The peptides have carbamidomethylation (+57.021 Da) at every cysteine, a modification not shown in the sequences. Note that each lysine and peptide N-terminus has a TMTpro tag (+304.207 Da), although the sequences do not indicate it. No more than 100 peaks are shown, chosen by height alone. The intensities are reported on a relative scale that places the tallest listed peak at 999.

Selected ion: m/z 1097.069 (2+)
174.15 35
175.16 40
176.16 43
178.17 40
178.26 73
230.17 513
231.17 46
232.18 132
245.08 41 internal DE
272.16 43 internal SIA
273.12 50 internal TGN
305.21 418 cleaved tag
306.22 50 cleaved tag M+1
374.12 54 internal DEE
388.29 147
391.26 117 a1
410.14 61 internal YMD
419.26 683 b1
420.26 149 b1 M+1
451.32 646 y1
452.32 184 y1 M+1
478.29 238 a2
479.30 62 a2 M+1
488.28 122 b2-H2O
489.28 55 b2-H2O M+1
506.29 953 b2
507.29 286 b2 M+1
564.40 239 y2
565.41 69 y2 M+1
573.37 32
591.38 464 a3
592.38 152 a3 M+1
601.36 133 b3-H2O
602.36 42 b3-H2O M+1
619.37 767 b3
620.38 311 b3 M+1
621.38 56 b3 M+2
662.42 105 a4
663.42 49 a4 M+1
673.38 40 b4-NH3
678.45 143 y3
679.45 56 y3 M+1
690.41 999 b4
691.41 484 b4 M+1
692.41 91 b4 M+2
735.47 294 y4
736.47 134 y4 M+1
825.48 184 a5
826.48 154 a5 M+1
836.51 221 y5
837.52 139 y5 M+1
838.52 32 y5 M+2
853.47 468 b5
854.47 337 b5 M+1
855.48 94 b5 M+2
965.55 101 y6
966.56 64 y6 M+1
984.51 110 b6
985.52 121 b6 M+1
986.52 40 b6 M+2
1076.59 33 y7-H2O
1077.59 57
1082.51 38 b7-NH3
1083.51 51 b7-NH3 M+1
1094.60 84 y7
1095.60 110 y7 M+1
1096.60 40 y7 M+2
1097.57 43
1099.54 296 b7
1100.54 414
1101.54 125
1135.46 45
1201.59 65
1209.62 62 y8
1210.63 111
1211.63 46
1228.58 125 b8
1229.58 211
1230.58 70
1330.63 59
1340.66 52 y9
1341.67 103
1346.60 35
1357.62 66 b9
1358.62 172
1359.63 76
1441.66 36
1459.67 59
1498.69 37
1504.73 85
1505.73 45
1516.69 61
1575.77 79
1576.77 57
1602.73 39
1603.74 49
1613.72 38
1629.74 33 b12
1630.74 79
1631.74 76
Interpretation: NSIAYMDEETGNLK
Reliability: confident
Modifications: only the fixed ones; Calculated monoisotopic mass: 2192.1280 Da; Protein's organism: Homo sapiens; Observed mass: 2192.123 Da; Order taken from the database: none

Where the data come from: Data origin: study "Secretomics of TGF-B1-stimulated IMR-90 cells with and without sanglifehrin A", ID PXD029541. The sample derives from Homo sapiens. The study asks whether the natural product sanglifehrin A, which targets the collagen chaperone cyclophilin B, reduces collagen secretion by activated myofibroblasts. The secreted proteins of TGF-beta1-stimulated IMR-90 lung fibroblasts, with and without sanglifehrin A, were profiled by TMT-labelled quantitative proteomics. Each run holds a fraction of one multiplexed pool. Conditioned medium (secretome) of IMR-90 fibroblasts; trypsin digestion, TMT labelling, pooling and fractionation; LC-MS/MS on an Orbitrap Fusion Lumos. Experimental condition: strain: IMR-90; material: lung fibroblast culture supernatant (secretome); method: TMT multiplexed, Orbitrap Fusion Lumos; extract: tryptic peptides. Protease used: trypsin.